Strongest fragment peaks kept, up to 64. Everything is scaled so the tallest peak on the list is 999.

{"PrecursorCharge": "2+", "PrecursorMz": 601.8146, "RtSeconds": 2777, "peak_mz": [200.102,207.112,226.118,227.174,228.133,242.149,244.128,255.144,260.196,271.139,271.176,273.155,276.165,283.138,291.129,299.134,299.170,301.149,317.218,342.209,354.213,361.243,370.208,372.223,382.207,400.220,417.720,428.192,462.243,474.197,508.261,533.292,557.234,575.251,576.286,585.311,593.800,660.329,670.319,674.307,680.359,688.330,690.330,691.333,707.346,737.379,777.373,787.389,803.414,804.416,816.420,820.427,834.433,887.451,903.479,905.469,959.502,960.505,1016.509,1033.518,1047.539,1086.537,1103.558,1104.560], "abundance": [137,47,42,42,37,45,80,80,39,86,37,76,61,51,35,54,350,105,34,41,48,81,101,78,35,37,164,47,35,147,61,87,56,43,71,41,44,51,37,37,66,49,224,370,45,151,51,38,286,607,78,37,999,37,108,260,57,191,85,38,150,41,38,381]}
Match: VGSGVINNWTR [0.99]
Modifications: none
Formula: C52H83N17O16
Intensity explained: 18%
Backbone bonds with an ion: 8 of 10
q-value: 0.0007
Interpreted peaks:
y2	276.165
y3	462.243
y4	576.286
y5	690.330
y6	803.414
y8	959.502
y10	1103.558
b3	244.128
b4	301.149
b5	400.220
y10-NH3	1086.537
b3-H2O	226.118
b4-H2O	283.138
b5-H2O	382.207
a4	273.155
a5	372.223

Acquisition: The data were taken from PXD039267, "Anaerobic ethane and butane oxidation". Experimental condition: organism: enrichment culture dominated by Candidatus Alkanivorans nitratireducens; material: enrichment culture cells; treatment: butane and nitrate; time: Phase 2 (nitrite reduction after nitrate depletion); setting: anaerobic bioreactor. Enzyme: trypsin. The measurements used Q Exactive as the mass spectrometer and HCD for fragmentation.